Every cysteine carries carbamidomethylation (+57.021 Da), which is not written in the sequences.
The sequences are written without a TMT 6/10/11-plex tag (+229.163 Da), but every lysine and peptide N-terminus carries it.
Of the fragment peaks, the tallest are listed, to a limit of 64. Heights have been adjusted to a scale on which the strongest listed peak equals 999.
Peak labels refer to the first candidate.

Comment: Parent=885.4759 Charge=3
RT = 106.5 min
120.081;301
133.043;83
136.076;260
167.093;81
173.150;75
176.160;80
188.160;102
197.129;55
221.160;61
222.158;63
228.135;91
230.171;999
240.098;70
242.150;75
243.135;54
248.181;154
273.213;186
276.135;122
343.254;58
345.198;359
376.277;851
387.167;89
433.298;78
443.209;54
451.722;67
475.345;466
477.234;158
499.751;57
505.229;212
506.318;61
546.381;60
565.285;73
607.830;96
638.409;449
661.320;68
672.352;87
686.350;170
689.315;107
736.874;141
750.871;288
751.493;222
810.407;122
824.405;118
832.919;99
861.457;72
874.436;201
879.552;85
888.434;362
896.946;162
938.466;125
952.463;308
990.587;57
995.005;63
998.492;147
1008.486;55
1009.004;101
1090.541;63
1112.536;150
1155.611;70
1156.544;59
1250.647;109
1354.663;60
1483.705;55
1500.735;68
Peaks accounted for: 230.171 -> tag ion; 376.277 -> y1; 475.345 -> y2; 638.409 -> y3; 888.434 -> b13++; 345.198 -> b1; 952.463 -> b14++; 120.081 -> imm(F); 750.871 -> b11++; 136.076 -> imm(Y); 751.493 -> y4; 505.229 -> b2; 686.350 -> b10++; 477.234 -> a2; 1112.536 -> b8-NH3; 998.492 -> b7-NH3; 276.135 -> internal-FQ; 824.405 -> b12++; 689.315 -> b4; 1009.004 -> b15++; 228.135 -> internal-LN; 879.552 -> y5; 133.043 -> imm(C(cam)); 242.150 -> internal-QL; 565.285 -> b8++; 1155.611 -> y17++; 661.320 -> a4; 1500.735 -> b11; 451.722 -> b6++; 1090.541 -> b16++; 1354.663 -> b10-NH3; 499.751 -> b7-NH3++; 990.587 -> y6-NH3; 1483.705 -> b11-NH3; 443.209 -> b6-NH3++; 243.135 -> internal-LE
Sequences that fit:
  DCPSGRLNLEEFQQLYVK (confidence 99%)
PTMs: only the fixed ones; Elemental formula: C112[13C]8H190N28[15N]2O35S; Precursor error: +4.5 ppm; Explained intensity: 73%; Organism: Mus musculus; Order taken from the database: P3-S4, G5-R6, L7-N8, L9-E10

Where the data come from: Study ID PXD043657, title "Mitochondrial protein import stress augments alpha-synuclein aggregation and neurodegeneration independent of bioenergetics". Sample species: Mus musculus. Experimental condition: material: spinal cord, Triton X-100 insoluble fraction; extract: 0.5% Triton X-100 insoluble fraction. The enzyme used for digestion was trypsin. Data acquired on Orbitrap Fusion Lumos.